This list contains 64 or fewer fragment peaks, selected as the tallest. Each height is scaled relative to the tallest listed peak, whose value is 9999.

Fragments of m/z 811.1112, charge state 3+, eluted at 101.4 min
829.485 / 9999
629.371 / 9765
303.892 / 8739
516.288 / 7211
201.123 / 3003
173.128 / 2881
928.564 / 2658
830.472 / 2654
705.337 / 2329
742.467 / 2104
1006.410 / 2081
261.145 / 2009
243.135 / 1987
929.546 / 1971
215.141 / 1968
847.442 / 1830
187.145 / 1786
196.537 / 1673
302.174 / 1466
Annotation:
ion	m/z
y5	516.288
y6	629.371
y7	742.467
y8	829.485
y9	928.564
b2	201.123
b3	302.174
a2	173.128
Likeliest peptide: SITLTNLNPGTEYVVSIIAVNGR
How sure: 0.90
Elemental formula: C107H179N29O35; Monoisotopic mass: 2430.3118 Da; Precursor mass error: -0.0 ppm; Backbone bonds with an ion: 7 of 22; Protein: Fibronectin (Fn1, P11276); Protein positions: 1502-1524; Protein's organism: Mus musculus; Cleavage: one end was not made by the enzyme; Order not shown by the fragments: S1-I2, L4-V14, A19-R23

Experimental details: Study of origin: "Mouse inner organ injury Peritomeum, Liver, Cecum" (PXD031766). Sample species: Mus musculus. Conditions of this sample: strain: C57BL/6J; genotype: wild type; material: peritoneum; site: distant wound; treatment: surface matrix labeling with NHS-biotin and distant injury; time: 24 hours post injury; extract: streptavidin pulldown of biotin-labeled matrix. The proteins underwent trypsin digestion. Acquisition details: instrument Q Exactive HF, fragmentation HCD.